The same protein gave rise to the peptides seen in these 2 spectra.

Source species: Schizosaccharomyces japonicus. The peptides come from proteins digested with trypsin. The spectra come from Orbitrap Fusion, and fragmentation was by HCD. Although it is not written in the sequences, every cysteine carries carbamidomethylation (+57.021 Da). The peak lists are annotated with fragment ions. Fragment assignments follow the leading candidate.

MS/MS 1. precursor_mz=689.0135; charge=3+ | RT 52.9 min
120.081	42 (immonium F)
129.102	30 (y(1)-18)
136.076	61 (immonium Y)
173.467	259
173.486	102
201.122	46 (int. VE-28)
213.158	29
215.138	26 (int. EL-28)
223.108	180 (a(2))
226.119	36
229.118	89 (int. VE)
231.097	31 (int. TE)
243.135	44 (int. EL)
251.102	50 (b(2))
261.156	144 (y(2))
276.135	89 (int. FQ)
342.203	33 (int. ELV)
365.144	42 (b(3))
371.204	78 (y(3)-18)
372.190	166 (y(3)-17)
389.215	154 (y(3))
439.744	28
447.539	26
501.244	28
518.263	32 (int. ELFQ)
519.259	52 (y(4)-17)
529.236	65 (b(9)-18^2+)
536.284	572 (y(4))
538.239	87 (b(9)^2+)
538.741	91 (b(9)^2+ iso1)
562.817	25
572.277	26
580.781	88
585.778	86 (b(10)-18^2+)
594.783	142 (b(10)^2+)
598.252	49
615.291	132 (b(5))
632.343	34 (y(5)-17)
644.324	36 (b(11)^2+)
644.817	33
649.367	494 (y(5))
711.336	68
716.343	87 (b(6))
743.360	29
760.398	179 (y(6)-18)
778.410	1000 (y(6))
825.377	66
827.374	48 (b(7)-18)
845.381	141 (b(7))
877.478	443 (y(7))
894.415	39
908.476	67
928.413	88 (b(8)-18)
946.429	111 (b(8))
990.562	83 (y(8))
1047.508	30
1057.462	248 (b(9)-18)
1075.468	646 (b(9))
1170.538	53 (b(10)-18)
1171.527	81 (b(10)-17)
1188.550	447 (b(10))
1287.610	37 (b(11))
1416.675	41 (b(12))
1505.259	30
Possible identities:
- SYNIHTETELVELFQNK, probability 0.99

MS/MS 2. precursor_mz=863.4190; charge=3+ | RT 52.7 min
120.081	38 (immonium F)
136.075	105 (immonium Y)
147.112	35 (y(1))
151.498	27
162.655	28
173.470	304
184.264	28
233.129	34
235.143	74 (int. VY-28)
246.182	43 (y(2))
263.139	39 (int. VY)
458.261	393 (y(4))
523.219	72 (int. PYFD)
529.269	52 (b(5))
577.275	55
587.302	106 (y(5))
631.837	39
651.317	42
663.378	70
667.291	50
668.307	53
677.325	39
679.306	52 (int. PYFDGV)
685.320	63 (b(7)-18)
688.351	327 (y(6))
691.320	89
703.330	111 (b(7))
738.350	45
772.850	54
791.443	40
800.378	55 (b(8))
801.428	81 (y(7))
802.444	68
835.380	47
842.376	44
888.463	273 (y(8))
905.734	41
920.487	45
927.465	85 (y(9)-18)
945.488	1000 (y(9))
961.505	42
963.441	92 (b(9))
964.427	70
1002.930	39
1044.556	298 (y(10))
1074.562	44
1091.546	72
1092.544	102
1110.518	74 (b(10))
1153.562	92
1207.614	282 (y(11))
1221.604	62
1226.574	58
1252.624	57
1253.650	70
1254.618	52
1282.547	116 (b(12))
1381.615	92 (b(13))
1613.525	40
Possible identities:
- TAINESSPYFDGVYVGSLTEPDVK, probability 0.99

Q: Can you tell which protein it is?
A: Pyruvate decarboxylase (SJAG_02734, B6K115).

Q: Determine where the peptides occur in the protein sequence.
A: TAINESSPYFDGVYVGSLTEPDVK (254-277), SYNIHTETELVELFQNK (517-533).

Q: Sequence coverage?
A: That is 41 of 571 residues, so 7%.